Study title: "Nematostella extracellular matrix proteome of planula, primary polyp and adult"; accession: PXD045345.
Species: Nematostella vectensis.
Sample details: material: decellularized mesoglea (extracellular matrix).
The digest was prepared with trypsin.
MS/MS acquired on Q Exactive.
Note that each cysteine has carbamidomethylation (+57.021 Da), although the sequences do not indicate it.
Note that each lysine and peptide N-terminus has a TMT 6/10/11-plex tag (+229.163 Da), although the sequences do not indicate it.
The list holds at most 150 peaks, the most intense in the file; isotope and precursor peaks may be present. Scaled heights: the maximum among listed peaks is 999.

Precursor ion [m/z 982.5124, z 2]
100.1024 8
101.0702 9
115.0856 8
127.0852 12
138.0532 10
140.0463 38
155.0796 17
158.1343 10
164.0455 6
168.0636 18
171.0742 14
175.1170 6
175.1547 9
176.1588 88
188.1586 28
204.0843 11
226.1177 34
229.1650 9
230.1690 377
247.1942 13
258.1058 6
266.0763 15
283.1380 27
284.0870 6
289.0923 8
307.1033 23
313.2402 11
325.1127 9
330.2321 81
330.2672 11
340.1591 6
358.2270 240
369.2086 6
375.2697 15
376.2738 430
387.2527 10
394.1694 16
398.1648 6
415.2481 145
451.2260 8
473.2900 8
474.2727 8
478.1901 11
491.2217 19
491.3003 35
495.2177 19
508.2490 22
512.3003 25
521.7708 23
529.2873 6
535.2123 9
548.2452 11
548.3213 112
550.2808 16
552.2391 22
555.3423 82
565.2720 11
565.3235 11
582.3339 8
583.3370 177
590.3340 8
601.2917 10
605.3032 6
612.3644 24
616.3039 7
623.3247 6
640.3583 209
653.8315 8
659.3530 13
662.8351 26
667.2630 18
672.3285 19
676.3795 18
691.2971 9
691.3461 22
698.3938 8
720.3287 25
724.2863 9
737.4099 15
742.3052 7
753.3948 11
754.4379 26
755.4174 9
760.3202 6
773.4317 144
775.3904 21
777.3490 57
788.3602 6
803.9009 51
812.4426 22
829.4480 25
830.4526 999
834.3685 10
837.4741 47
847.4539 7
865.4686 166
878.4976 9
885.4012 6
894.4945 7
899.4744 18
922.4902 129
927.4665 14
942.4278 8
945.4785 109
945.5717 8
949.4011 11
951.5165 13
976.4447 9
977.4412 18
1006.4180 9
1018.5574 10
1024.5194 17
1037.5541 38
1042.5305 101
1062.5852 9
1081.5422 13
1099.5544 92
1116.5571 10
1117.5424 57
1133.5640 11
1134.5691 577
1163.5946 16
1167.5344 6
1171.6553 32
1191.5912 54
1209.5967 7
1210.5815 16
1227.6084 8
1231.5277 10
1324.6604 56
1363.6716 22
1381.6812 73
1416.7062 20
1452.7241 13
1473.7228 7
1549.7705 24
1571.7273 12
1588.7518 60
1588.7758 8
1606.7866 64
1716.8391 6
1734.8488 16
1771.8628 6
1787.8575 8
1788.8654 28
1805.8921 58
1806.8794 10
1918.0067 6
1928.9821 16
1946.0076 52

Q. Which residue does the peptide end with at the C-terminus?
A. K = lysine.

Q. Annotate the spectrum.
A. imm. Q = 101.07 | int. GP-CO = 127.09 | int. GP = 155.08 | int. PQ = 226.12 | intact tag = 230.17 | int. GPQ = 283.14 | a1+ = 330.23 | int. GPQG = 340.16 | b1+ = 358.23 | y1+ = 376.27 | a2+ = 387.25 | int. QGPN[Deamidated] = 398.16 | b2+ = 415.25 | int. PAGPQ = 451.23 | y2-H2O+ = 473.29 | y2-NH3+ = 474.27 | y2+ = 491.30 | int. PQGPN[Deamidated] = 495.22 | int. PAGPQG = 508.25 | b3+ = 512.30 | y8++ = 521.77 | y3+ = 548.32 | y9++ = 550.28 | int. PQGPN[Deamidated]G = 552.24 | a4+ = 555.34 | b4-H2O+ = 565.32 | b4+ = 583.34 | y10-H2O++ = 605.30 | a5+ = 612.36 | b5+ = 640.36 | y11-H2O++ = 653.83 | y4-NH3+ = 659.35 | y11++ = 662.84 | y4+ = 676.38 | y12++ = 691.35 | b6+ = 737.41 | y5-H2O+ = 755.42 | y5+ = 773.43 | y14++ = 775.39 | y15++ = 803.90 | y6-H2O+ = 812.44 | y6+ = 830.45 | a7+ = 837.47 | b7-H2O+ = 847.45 | b7+ = 865.47 | a8+ = 894.49 | b8+ = 922.49 | y7-H2O+ = 927.47 | y7+ = 945.48 | y8-H2O+ = 1024.52 | y8+ = 1042.53 | y9-H2O+ = 1081.54 | y9+ = 1099.55 | b10-H2O+ = 1116.56 | b10-NH3+ = 1117.54 | b10+ = 1134.57 | a11+ = 1163.59 | b11+ = 1191.59 | y10-H2O+ = 1209.60 | y10-NH3+ = 1210.58 | y10+ = 1227.61 | y11+ = 1324.66 | y12-H2O+ = 1363.67 | y12+ = 1381.68 | b13+ = 1416.71 | y13+ = 1452.72 | b14+ = 1473.72 | y14+ = 1549.77 | b15-NH3+ = 1571.73 | b15+ = 1588.75 | y15-H2O+ = 1588.78 | y15+ = 1606.79

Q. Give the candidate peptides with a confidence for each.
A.
#1 QGPAGPQGPN[Deamidated]GPQGDK [0.99]

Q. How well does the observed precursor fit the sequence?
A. The theoretical m/z is 982.5155, which gives an error of -3.2 ppm.